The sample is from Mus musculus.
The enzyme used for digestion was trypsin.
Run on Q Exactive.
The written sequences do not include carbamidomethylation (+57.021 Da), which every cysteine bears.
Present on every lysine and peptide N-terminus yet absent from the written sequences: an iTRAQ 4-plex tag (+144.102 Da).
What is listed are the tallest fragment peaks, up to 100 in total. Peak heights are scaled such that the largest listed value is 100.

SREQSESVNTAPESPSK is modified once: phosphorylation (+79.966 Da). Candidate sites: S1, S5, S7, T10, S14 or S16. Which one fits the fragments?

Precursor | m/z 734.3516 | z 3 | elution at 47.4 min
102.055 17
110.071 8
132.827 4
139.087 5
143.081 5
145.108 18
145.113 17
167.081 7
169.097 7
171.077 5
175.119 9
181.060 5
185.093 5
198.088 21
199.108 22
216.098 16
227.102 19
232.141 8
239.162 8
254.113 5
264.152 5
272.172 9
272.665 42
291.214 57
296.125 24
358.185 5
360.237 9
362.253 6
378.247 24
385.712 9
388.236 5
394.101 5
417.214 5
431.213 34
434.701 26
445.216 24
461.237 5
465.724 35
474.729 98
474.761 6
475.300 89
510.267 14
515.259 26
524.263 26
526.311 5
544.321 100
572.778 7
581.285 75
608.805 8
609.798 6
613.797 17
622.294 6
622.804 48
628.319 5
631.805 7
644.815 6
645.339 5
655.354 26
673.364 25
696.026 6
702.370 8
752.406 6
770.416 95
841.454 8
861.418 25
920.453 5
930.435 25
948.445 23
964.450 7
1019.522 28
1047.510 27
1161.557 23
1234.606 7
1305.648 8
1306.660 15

SREQSESVNTAPES(ph)PSK, with S14 as the site. Judged by y2 at 378.247 and y3 at 475.300, the fit is to S14 and not to S16. Placement on S14 fits y6++ at 434.701 and b10++ at 631.805; placement on T10 does not. Checked against b7++ at 474.729, b9++ at 581.285 and b8 at 1047.510: S14 fits, no fit for S7.

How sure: 99%
Peaks accounted for: 102.055: imm(E), 145.108: intact tag, 167.081: internal-PS-H2O, 169.097: internal-AP, 185.093: internal-PS, 198.088: internal-QS-H2O, 199.108: internal-PE-CO, 216.098: internal-QS, 227.102: internal-PE, 232.141: b1, 272.665: y4-H3PO4++, 291.214: y1, 360.237: y2-H2O, 378.247: y2, 385.712: y6-H3PO4++, 388.236: b2, 394.101: internal-PES(ph), 431.213: b6++, 434.701: y6++, 465.724: b7-H2O++, 474.729: b7++, 475.300: y3, 515.259: b8-H2O++, 524.263: b8++, 544.321: y4-H3PO4, 572.778: b9-NH3++, 581.285: b9++, 622.804: b10-H2O++, 628.319: b4-NH3, 631.805: b10++, 645.339: b4, 673.364: y5-H3PO4, 770.416: y6-H3PO4, 841.454: y7-H3PO4, 861.418: b6, 920.453: a7, 930.435: b7-H2O, 948.445: b7, 1019.522: a8, 1047.510: b8, 1161.557: b9